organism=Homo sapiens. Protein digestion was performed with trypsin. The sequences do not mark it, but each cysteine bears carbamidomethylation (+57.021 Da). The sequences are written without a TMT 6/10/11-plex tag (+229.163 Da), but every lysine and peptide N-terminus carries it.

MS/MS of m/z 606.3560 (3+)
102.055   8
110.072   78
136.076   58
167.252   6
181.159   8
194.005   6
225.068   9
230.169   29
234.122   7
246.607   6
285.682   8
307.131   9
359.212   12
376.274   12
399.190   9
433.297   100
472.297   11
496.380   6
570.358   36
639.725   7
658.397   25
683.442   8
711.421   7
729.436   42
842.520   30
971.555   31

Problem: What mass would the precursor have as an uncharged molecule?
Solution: Subtract 1.00728 from the m/z and multiply the result by 3: 1816.046 Da.

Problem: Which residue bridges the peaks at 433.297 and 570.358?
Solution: Observed 137.061, residue mass 137.059, matched to histidine (H).

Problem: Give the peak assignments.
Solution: y_1 +K = 376.274; y_2 +G = 433.297; y_3 +H = 570.358; y_3^2 = 285.682; y_4 +L = 683.442; b_1 +E = 359.212; b_2 +I = 472.297; b_4 +VS = 658.397; b_5 +A = 729.436; b_6 +L = 842.520; b_7 +E = 971.555; b_5-H2O = 711.421; E immonium = 102.055; H immonium = 110.072; Y immonium = 136.076; intact tag = 230.169

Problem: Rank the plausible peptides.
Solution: EIVSALEYLHGK
Certainty: confident

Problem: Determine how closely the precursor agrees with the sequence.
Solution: The calculated m/z comes out at 606.3573, for an error of -2.1 ppm.

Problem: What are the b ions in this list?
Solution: b1, b2, b4, b5, b6 and b7.

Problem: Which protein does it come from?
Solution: 3-phosphoinositide-dependent protein kinase 1 (PDPK1, O15530), residues 188 to 199 (shared; other genes: 1).

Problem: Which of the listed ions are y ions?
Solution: y1, y2, y3 and y4.